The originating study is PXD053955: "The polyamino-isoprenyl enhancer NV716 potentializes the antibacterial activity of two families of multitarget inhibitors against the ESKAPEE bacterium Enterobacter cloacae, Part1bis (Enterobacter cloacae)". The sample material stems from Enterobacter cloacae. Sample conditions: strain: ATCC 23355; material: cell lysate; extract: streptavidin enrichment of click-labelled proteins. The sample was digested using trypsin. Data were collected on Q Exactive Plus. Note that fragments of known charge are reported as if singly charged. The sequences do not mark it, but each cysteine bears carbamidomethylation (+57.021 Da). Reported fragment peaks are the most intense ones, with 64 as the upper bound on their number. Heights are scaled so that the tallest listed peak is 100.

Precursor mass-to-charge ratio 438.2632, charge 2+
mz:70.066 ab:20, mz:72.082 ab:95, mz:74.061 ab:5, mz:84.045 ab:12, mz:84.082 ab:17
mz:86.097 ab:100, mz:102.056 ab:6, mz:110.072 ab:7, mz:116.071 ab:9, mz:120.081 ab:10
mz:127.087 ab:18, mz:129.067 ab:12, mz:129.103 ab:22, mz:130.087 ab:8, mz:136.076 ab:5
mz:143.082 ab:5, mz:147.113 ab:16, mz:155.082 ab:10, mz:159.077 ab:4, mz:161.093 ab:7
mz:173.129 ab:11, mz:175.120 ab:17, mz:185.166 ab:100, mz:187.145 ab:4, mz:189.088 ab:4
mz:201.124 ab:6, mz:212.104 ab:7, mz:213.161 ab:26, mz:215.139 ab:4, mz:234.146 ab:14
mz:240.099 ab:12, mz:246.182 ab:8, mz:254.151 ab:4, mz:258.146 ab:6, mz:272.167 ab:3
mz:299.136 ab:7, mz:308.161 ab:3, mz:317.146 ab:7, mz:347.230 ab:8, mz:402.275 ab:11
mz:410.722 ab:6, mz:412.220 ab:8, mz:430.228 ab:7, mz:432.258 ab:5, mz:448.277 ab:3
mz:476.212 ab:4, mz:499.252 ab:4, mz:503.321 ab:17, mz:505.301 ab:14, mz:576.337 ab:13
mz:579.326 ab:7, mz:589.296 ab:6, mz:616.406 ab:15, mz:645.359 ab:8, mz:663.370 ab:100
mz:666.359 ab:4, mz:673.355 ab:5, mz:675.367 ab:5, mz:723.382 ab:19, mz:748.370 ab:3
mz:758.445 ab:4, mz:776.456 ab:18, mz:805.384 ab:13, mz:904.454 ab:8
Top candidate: VLSAGTLSK
Certainty: 0.99
Chemical formula: C38H70N10O13
Theoretical neutral mass: 874.5124 Da
Precursor mass error: -0.6 ppm
Share of listed intensity explained: 65%
Order taken from the database: none
Marked peaks:
72.082,immonium V
74.061,immonium T
84.082,immonium K-NH3
86.097,immonium L/I
129.067,int. AG
129.103,y1-H2O
130.087,y1-NH3
147.113,y1
159.077,int. SA
173.129,int. LS-CO
185.166,a2
187.145,int. TL-CO
201.124,int. LS
213.161,b2
215.139,int. TL
234.146,y2
317.146,int. SAGT
347.230,y3
448.277,y4
505.301,y5
576.337,y6
645.359,y7-H2O
663.370,y7
758.445,y8-H2O
776.456,y8